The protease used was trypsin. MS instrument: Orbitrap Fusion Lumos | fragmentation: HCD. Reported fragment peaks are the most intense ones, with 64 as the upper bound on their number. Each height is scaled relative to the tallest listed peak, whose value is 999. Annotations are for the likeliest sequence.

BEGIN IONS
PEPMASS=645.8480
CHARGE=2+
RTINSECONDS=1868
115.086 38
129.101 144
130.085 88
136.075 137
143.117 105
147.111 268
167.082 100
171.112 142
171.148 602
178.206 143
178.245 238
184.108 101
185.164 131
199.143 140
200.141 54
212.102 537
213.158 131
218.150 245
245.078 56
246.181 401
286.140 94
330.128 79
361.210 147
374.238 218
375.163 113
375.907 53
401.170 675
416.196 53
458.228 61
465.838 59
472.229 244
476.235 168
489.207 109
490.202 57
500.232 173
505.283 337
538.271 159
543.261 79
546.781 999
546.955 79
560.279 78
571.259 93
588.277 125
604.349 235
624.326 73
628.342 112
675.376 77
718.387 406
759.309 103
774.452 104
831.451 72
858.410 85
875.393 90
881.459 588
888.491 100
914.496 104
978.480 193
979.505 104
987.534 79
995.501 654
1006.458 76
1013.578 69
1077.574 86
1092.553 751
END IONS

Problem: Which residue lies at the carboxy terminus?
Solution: It is lysine (K).

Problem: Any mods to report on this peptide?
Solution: No modifications to list.

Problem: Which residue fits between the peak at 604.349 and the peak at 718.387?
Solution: The difference is 114.038, which corresponds to asparagine (N), residue mass 114.043.

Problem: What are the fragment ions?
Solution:
147.11  y1 +K
218.15  y2 +A
374.24  y4 +GV
505.28  y5 +M
604.35  y6 +V
718.39  y7 +N
881.46  y8 +Y
995.50  y9 +N
1092.55  y10 +P
546.78  y10^2
199.14  b2 +VV
129.10  y1-H2O
130.09  y1-NH3
200.14  y2-H2O
978.48  y9-NH3
538.27  y10-NH3^2
171.15  a2
143.12  int VA-CO
171.11  int VA
184.11  int PN-CO
212.10  int PN
489.21  int PNYN
588.28  int PNYNV
136.08  immonium Y

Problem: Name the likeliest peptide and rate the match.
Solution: VVPNYNVMGVAK, 0.99

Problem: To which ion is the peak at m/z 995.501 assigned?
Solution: m/z 995.501 corresponds to y9, i.e. the last 9 residues (NYNVMGVAK), charge 1+.

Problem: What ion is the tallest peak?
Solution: The peak at m/z 546.781 is the ion y10^2, which here means the last 10 residues (PNYNVMGVAK), charge 2+.

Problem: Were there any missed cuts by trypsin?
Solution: The peptide contains none.

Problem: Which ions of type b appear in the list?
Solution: b2.